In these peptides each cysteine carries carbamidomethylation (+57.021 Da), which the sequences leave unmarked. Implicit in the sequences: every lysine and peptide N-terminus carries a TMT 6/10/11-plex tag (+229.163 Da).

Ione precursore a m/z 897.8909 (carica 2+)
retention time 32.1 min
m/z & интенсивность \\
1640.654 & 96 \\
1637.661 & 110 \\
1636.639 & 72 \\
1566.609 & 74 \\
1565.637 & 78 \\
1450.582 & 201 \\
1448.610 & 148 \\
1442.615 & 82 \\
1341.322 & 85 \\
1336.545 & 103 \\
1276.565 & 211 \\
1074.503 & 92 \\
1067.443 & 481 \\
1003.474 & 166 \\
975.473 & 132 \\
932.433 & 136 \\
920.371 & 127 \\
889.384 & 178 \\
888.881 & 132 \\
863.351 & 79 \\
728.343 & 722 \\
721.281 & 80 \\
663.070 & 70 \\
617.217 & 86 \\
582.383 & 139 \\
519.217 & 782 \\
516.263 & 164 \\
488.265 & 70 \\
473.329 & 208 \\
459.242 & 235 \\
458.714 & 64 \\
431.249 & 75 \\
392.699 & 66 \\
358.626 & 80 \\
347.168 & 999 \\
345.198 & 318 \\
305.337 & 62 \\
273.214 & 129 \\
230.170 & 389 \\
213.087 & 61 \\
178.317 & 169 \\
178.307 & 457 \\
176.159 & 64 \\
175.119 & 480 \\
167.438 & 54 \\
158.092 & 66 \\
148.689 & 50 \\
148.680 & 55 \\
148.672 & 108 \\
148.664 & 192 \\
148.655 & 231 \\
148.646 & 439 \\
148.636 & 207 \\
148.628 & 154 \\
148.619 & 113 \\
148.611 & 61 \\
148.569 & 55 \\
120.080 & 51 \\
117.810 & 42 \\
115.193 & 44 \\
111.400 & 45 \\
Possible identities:
1) DNGPDFGAASDGDGDR	near certain, 99%
Modified residues: only the fixed ones | Calculated monoisotopic mass: 1793.7655 Da | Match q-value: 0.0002 | Observed mass: 1793.767 Da | Order not shown by the fragments: P4-D5, S10-D11, G12-D13, G14-D15
Ion assignments:
mz,ion
175.119,y1
347.168,y3
519.217,y5
721.281,y7
863.351,y9
920.371,y10
1067.443,y11
1336.545,y14
1450.582,y15
345.198,b1
459.242,b2
516.263,b3
728.343,b5
932.433,b7
1003.474,b8
1074.503,b9
1276.565,b11
1448.610,b13
158.092,y1-NH3
617.217,y6-NH3
431.249,a2
488.265,a3
975.473,a8
888.881,p-H2O++
889.384,p-NH3++
213.087,internal PD
120.080,Imm-F
230.170,whole tag

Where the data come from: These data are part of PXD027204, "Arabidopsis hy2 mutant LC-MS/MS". Source species: Arabidopsis thaliana. Conditions of this sample: strain: Col-4; material: seedlings; genotype: wild type; medium: half-strength Murashige and Skoog, 1% sucrose, agar; fraction: 5. Digest: trypsin. Which instrument and fragmentation? Orbitrap Fusion Lumos and HCD.